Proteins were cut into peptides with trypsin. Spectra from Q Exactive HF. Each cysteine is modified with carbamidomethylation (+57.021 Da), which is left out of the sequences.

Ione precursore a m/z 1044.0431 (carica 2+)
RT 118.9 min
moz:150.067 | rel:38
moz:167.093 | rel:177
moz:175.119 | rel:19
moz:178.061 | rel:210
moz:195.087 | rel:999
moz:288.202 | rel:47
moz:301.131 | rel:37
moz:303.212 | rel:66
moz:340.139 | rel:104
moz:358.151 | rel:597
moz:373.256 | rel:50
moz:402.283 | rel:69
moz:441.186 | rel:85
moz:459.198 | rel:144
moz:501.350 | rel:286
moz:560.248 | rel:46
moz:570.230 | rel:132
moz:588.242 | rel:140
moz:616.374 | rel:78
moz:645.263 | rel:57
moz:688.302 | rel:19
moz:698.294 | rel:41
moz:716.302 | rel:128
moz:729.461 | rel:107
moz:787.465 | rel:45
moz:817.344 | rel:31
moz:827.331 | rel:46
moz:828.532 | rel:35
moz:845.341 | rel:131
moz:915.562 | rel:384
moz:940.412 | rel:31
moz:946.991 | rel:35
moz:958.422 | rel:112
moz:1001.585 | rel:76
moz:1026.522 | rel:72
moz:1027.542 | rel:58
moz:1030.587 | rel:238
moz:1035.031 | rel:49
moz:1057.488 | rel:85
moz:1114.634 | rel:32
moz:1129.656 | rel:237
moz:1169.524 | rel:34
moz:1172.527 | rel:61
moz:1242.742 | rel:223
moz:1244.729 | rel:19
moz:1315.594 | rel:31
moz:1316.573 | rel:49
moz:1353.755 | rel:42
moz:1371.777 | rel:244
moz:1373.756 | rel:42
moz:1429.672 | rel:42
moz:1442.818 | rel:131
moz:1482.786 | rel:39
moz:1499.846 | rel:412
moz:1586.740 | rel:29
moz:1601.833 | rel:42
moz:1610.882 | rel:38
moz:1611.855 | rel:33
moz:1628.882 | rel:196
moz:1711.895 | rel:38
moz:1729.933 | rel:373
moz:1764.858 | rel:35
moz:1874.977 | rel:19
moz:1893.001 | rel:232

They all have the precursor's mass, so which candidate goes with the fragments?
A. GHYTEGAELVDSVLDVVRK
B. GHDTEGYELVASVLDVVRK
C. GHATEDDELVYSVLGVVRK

A, that is, GHYTEGAELVDSVLDVVRK. b and y ions that find a matching peak: 28 for A, 12 for B and 7 for C.

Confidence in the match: confident, 99%
Peak annotations: 195.09 -> b2, 358.15 -> b3, 1499.85 -> y14, 915.56 -> y8, 1729.93 -> y16, 501.35 -> y4, 1371.78 -> y12, 1030.59 -> y9, 1129.66 -> y10, 1893.00 -> y17, 1242.74 -> y11, 1628.88 -> y15, 167.09 -> a2, 459.20 -> b4, 588.24 -> b5, 570.23 -> b5-H2O, 1442.82 -> y13, 845.34 -> b8, 716.30 -> b7, 958.42 -> b9, 729.46 -> y6, 340.14 -> b3-H2O, 1057.49 -> b10, 441.19 -> b4-H2O, 616.37 -> y5, 402.28 -> y3, 303.21 -> y2, 1172.53 -> b11, 645.26 -> b6, 1035.03 -> p-H2O^2, 560.25 -> a5, 827.33 -> b8-H2O, 698.29 -> b7-H2O, 1610.88 -> y15-H2O, 301.13 -> internal HY, 946.99 -> y17^2, 828.53 -> y7, 1611.86 -> y15-NH3, 940.41 -> b9-H2O, 817.34 -> a8, 1586.74 -> b15, 1874.98 -> y17-H2O, 688.30 -> a7